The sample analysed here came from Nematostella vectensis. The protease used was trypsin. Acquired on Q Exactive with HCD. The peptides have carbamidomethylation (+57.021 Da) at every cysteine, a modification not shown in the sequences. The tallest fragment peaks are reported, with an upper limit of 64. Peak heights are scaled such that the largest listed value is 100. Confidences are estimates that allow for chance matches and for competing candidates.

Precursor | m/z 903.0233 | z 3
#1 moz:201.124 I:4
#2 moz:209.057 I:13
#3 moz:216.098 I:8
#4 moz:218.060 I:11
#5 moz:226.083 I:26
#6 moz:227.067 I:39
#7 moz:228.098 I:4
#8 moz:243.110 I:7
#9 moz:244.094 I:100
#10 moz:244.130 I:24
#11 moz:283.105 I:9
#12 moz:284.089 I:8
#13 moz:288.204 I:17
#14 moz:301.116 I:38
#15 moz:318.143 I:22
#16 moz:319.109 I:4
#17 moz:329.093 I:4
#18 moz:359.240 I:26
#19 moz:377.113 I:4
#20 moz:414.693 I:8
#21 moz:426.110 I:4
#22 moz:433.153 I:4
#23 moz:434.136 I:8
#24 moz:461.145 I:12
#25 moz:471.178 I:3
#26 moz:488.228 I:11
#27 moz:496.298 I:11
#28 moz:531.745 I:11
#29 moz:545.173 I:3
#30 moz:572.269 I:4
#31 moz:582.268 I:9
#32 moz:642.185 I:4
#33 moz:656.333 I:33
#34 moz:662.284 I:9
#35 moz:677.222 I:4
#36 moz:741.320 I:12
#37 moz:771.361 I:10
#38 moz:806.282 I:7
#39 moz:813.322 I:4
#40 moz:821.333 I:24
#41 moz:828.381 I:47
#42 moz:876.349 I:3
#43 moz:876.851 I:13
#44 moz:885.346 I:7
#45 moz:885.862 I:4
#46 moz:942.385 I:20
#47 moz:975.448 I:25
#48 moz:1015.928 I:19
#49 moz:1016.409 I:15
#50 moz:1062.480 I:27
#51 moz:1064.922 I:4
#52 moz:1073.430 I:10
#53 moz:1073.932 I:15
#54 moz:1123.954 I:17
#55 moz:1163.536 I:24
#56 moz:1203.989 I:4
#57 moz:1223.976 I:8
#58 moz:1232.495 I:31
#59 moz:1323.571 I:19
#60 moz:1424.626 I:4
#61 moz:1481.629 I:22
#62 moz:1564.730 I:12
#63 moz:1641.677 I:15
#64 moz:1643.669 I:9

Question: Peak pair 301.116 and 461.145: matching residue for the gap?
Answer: Gap: 160.029 | Match: cysteine (C) with carbamidomethylation | Residue mass: 160.031

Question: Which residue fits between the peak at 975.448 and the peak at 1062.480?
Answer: Observed 87.032, residue mass 87.032, matched to serine (S).

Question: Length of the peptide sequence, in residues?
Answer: Peptide length = 23 residues.

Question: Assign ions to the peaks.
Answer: 244.094 (b2), 828.381 (y7), 227.067 (b2-NH3), 301.116 (b3), 656.333 (y5), 1232.495 (y21^2), 1062.480 (y9), 359.240 (y3), 226.083 (b2-H2O), 975.448 (y8), 1163.536 (y10), 821.333 (y14^2), 1481.629 (y13), 942.385 (y16^2), 1323.571 (y11), 1015.928 (y17^2), 1123.954 (y19^2), 288.204 (y2), 1073.932 (y18^2 iso1), 1641.677 (y14), 876.851 (y15-NH3^2), 741.320 (y13^2), 461.145 (b4), 496.298 (y4), 531.745 (y9^2), 218.060 (internal-GC), 488.228 (y8^2), 771.361 (y6), 1073.430 (y18^2), 283.105 (b3-H2O), 662.284 (y11^2), 582.268 (y10^2), 216.098 (a2), 414.693 (y7^2), 434.136 (internal-GCTD), 284.089 (b3-NH3), 1223.976 (y21-NH3^2), 243.110 (internal-NQ), 806.282 (b7-H2O), 1203.989 (y20^2), 677.222 (b6), 319.109 (internal-GCT), 433.153 (a4), 1424.626 (y12), 1064.922 (y18-NH3^2), 377.113 (internal-CTD), 876.349 (y15-H2O^2), 545.173 (b5-NH3)

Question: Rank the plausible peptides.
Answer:
1) DQGCTDFNQCGTCTSFGDCHAIR, secure

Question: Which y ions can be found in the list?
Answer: y2, y3, y4, y5, y6, y7, y8, y9, y10, y11, y12, y13, y14, y16, y17, y18, y19, y20 and y21.

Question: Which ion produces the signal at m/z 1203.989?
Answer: m/z 1203.989 is y20^2: the last 20 residues (CTDFNQCGTCTSFGDCHAIR), charge 2+.